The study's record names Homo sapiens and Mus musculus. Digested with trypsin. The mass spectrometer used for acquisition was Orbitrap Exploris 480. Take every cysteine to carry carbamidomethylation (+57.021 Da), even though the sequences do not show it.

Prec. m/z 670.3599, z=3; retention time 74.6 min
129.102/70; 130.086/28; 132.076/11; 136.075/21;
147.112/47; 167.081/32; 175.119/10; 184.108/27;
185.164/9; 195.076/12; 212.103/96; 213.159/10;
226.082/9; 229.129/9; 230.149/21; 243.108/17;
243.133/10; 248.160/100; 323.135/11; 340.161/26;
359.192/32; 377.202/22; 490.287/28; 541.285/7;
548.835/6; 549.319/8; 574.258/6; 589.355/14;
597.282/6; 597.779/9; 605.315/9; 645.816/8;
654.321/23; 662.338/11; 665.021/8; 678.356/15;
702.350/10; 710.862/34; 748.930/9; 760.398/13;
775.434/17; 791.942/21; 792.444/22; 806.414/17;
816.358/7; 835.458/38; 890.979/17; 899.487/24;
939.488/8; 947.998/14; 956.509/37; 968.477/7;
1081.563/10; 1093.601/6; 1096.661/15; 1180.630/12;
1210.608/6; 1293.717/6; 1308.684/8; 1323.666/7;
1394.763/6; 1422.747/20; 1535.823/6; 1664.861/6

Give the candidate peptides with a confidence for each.
1. PNQSSNERPPSLLVIETK, 0.99

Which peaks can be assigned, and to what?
{"129.102": "y1-H2O", "130.086": "y1-NH3", "147.112": "y1", "184.108": "a2", "185.164": "int LV-CO", "195.076": "b2-NH3", "212.103": "b2", "213.159": "int LV", "230.149": "y2-H2O", "243.108": "int NQ", "243.133": "int IE", "248.160": "y2", "323.135": "b3-NH3", "340.161": "b3", "359.192": "y3-H2O", "377.202": "y3", "490.287": "y4", "548.835": "y10++", "589.355": "y5", "597.779": "b11++", "654.321": "b12++", "702.350": "b13-NH3++", "710.862": "b13++", "760.398": "b14++", "791.942": "y14++", "792.444": "y14++ isotope", "835.458": "y15++", "890.979": "y16-NH3++", "899.487": "y16++", "947.998": "y17-NH3++", "956.509": "y17++", "1096.661": "y10"}

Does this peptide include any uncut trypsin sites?
Zero.

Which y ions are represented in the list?
y1, y2, y3, y4, y5, y10, y14, y15, y16 and y17.

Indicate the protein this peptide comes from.
U2 snRNP-associated SURP motif-containing protein (U2SURP, O15042, Homo sapiens), residues 171 to 188 (shared; other genes: 1).